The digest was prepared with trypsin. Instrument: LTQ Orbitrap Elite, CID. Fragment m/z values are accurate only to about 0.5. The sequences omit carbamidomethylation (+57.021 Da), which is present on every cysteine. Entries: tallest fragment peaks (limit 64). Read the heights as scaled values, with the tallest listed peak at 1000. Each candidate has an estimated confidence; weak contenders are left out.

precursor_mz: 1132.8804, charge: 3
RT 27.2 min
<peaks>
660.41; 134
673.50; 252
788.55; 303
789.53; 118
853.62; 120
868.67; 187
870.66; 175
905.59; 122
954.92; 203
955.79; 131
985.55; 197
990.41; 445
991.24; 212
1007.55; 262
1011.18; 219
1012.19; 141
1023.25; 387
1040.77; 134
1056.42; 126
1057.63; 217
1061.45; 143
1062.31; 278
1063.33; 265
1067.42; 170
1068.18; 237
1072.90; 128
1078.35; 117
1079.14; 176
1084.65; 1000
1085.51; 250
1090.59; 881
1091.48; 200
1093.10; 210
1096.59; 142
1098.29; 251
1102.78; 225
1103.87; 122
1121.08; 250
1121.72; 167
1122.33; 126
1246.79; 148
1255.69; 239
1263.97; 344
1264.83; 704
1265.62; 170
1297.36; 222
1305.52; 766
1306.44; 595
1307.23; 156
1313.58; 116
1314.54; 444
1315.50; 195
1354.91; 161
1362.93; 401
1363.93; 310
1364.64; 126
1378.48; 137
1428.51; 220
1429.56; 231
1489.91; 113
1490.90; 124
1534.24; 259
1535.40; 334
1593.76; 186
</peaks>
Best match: RNFVEGSDIKAGTSLYQIDPATYQ[+0.9840]ASYDSAK
Posterior probability: 0.40
Ion assignments: b15^2 at 788.55, b8 at 905.59, b18^2 at 990.41, y19^2 at 1062.31, y20^2 at 1090.59, b20^2 at 1096.59, y23^2 at 1246.79, b23^2 at 1263.97, b25^2 at 1364.64